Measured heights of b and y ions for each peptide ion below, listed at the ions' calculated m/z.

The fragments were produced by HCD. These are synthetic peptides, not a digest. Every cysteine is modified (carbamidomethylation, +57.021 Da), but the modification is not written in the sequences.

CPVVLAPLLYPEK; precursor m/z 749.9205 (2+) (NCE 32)
[147.113,16] "y1"|[258.091,8] "b2"
[276.155,6] "y2"|[357.159,100] "b3"
[373.208,94] "y3"|[430.250,5] "y7^2"
[456.228,19] "b4"|[536.271,21] "y4"
[569.312,15] "b5"|[640.349,10] "b6"
[649.356,7] "y5"|[850.486,2] "b8"
[859.492,37] "y7"|[930.529,26] "y8"
[1043.614,29] "y9"|[1142.682,26] "y10"
[1241.750,1] "y11"

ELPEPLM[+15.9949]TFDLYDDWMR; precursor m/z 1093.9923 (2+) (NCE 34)
[175.119,49] "y1"|[243.134,32] "b2"
[306.159,11] "y2"|[340.187,11] "b3"
[492.239,71] "y3"|[607.266,50] "y4"
[722.293,26] "y5"|[811.355,24] "y12^2"
[859.881,39] "y13^2"|[885.356,41] "y6"
[972.929,12] "y15^2"|[998.440,70] "y7"
[1113.467,73] "y8"|[1260.535,69] "y9"
[1361.583,100] "y10"|[1508.618,40] "y11"
[1621.703,9] "y12"|[1718.755,32] "y13"

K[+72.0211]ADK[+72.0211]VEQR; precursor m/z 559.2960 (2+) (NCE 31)
[175.119,51] "y1"|[266.148,1] "y4^2"
[272.160,58] "b2"|[294.155,1] "b4^2"
[303.178,39] "y2"|[387.187,28] "b3"
[408.211,1] "b6^2"|[423.719,3] "y6^2"
[432.220,39] "y3"|[459.238,2] "y7^2"
[472.240,1] "b7^2"|[531.289,31] "y4"
[587.304,12] "b4"|[686.372,5] "b5"
[731.405,30] "y5"|[815.415,1] "b6"
[846.432,100] "y6"|[917.469,56] "y7"

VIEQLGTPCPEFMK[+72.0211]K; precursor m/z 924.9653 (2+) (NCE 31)
[147.113,72] "y1"|[213.160,100] "b2"
[342.202,59] "b3"|[347.229,42] "y2"
[470.261,61] "b4"|[478.269,59] "y3"
[583.345,20] "b5"|[625.338,46] "y4"
[633.797,13] "y10^2"|[640.366,12] "b6"
[690.339,2] "y11^2"|[741.414,16] "b7"
[838.467,2] "b8"|[851.433,74] "y6"
[998.498,3] "b9"|[1011.464,3] "y7"
[1266.586,29] "y10"|[1502.702,1] "b13"

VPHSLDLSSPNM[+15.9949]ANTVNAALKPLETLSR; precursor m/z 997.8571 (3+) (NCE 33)
[175.119,13] "y1"|[197.128,5] "b2"
[262.151,3] "y2"|[334.187,11] "b3"
[375.235,3] "y3"|[421.219,3] "b4"
[476.283,7] "y4"|[534.303,3] "b5"
[574.291,3] "b11^2"|[605.325,6] "y5"
[649.330,8] "b6"|[656.883,6] "y12^2"
[706.417,3] "y13^2"|[718.409,3] "y6"
[740.348,5] "b14^2"|[762.414,8] "b7"
[815.462,100] "y7"|[849.446,3] "b8"
[932.947,3] "b18^2"|[936.479,8] "b9"
[943.557,24] "y8"|[1028.546,7] "y19^2"
[1056.641,24] "y9"|[1115.578,4] "y21^2"
[1127.678,27] "y10"|[1147.574,5] "b11"
[1198.715,16] "y11"|[1229.634,3] "y23^2"
[1312.758,38] "y12"|[1411.827,11] "y13"
[1512.874,5] "y14"|[1626.917,4] "y15"

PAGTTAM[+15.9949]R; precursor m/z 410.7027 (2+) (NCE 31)
[169.097,85] "b2"|[175.119,10] "y1"
[226.119,15] "b3"|[247.623,1] "y4^2"
[298.147,1] "y5^2"|[322.154,5] "y2"
[327.166,8] "b4"|[393.191,9] "y3"
[428.214,1] "b5"|[494.239,16] "y4"
[499.251,1] "b6"|[595.287,9] "y5"
[652.308,100] "y6"|[723.345,81] "y7"

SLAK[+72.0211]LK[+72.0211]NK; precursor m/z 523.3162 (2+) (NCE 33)
[147.113,7] "y1"|[201.123,48] "b2"
[261.156,23] "y2"|[272.160,27] "b3"
[387.740,7] "y5^2"|[423.258,8] "y6^2"
[461.272,38] "y3"|[472.277,6] "b4"
[479.800,2] "y7^2"|[574.356,57] "y4"
[585.361,9] "b5"|[774.472,39] "y5"
[785.477,1] "b6"|[845.509,100] "y6"
[958.593,1] "y7"

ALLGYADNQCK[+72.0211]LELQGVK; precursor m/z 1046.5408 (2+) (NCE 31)
[147.113,42] "y1"|[185.128,93] "b2"
[246.181,15] "y2"|[298.213,14] "b3"
[303.203,100] "y3"|[355.234,41] "b4"
[431.261,58] "y4"|[518.297,21] "b5"
[544.345,69] "y5"|[589.334,12] "b6"
[673.388,65] "y6"|[704.361,8] "b7"
[774.872,1] "b13^2"|[786.472,55] "y7"
[818.404,8] "b8"|[897.938,6] "y15^2"
[946.463,12] "b9"|[986.588,28] "y8"
[1011.022,1] "y17^2"|[1146.619,1] "y9"
[1306.610,1] "b11"|[1548.736,1] "b13"
[1737.848,1] "y14"|[1794.869,5] "y15"
[1846.900,1] "b16"|[1945.969,1] "b17"

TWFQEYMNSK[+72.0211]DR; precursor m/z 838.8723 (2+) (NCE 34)
[175.119,50] "y1"|[288.134,100] "b2"
[290.146,6] "y2"|[435.203,5] "b3"
[490.262,10] "y3"|[563.261,4] "b4"
[577.294,15] "y4"|[691.337,31] "y5"
[822.377,46] "y6"|[985.441,70] "y7"
[1114.483,72] "y8"|[1242.542,49] "y9"
[1389.610,81] "y10"